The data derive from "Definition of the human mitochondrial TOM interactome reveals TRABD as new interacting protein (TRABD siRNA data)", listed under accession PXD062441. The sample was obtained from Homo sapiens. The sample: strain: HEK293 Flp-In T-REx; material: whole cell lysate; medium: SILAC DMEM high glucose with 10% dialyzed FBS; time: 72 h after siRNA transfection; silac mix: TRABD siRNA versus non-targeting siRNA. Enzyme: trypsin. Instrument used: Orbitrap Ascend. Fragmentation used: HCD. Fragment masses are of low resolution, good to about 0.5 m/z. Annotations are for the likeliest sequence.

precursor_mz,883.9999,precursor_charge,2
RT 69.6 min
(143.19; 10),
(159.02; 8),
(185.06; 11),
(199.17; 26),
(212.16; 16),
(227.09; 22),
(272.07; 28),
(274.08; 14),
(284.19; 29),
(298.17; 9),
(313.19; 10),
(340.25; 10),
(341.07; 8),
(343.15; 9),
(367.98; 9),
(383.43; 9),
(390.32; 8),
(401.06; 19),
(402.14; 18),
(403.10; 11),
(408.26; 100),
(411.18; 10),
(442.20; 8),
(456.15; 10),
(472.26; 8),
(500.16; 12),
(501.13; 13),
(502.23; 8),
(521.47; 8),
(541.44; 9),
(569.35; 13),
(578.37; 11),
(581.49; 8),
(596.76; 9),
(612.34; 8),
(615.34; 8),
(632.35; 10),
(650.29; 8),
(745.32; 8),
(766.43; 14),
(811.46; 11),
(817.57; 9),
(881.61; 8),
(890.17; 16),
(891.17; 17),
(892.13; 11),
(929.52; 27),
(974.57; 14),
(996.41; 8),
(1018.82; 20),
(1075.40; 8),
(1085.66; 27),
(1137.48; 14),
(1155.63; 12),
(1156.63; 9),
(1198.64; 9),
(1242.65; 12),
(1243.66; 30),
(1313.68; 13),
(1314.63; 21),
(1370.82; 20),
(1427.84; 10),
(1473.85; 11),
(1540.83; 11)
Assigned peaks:
ion	m/z
y2 +GK[Label:13C(6)15N(2)]	212.16
y4 +PV	408.26
y5 +I	521.47
y6 +G	578.37
y8 +GM	766.43
y9 +Y	929.52
y11 +GV	1085.66
y12 +L	1198.64
y13 +D	1313.68
y14 +G	1370.82
y16 +GL	1540.83
b2 +IL	227.09
b3 +G	284.19
b6 +LGD	569.35
y4-H2O	390.32
a2	199.17
Ranking:
#1 ILGLGDLGVYGMGIPVGK[Label:13C(6)15N(2)] 0.99
Modifications: a heavy SILAC label on K18 | Chemical formula: C75[13C]6H135N17[15N]2O22S | Calculated mass: 1765.9892 Da | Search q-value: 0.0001 | Taxon: Homo sapiens | Measured neutral mass: 1765.985 Da | Order not shown by the fragments: G8-V9, G11-M12, P15-V16, G17-K18